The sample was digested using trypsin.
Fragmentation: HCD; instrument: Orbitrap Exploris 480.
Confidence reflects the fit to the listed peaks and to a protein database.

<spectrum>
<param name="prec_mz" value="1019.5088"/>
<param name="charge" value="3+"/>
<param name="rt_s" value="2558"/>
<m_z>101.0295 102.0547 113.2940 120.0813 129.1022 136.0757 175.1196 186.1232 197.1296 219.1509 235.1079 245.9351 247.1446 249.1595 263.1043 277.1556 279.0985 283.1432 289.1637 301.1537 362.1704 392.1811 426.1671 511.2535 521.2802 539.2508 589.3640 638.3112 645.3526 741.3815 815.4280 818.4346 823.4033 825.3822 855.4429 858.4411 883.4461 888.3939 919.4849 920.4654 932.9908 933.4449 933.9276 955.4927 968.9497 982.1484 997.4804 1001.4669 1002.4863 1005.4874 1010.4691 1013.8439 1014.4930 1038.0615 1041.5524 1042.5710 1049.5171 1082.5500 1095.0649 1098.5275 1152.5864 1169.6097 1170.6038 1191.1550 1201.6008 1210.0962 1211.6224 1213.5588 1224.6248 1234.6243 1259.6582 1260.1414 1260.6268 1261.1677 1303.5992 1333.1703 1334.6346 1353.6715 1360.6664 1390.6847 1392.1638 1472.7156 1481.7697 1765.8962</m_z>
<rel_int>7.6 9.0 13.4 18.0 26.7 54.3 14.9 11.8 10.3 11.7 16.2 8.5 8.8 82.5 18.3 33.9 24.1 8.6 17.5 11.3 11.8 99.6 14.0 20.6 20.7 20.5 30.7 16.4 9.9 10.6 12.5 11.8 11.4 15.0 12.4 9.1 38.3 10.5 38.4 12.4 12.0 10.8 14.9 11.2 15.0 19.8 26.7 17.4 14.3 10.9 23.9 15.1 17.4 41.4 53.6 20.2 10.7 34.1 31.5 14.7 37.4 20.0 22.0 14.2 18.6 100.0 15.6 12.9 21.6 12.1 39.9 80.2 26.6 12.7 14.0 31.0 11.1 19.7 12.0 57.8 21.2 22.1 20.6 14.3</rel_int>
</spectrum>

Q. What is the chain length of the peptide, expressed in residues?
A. Residue count: 26.

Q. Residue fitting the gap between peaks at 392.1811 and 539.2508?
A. Spacing 147.0697 -> phenylalanine (F), residue mass 147.0684.

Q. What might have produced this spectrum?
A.
- LYDFVDDNPLVHFKEAAYTNDTSIIR 99%

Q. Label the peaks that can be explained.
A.
- y1, 175.12
- y5, 589.36
- y7, 818.43
- y8, 919.48
- y9, 1082.55
- y11, 1224.62
- y12, 1353.67
- y13, 1481.77
- y13++, 741.38
- y15, 1765.90
- y15++, 883.45
- y16++, 932.99
- y18++, 1038.06
- y19++, 1095.06
- y20++, 1152.59
- y21++, 1210.10
- y23++, 1333.17
- y24++, 1390.68
- b2, 277.16
- b3, 392.18
- b4, 539.25
- b5, 638.31
- y21-NH3++, 1201.60
- a2, 249.16
- a4, 511.25
- precursor-NH3+++, 1013.84
- internal FV-CO, 219.15
- internal AY, 235.11
- internal FV, 247.14
- internal DF, 263.10
- internal YD, 279.10
- internal DFV, 362.17
- internal YDF, 426.17
- imm E, 102.05
- imm F, 120.08
- imm Y, 136.08

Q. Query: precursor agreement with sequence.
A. From the calculated m/z, 1019.5048, an error of +3.9 ppm follows.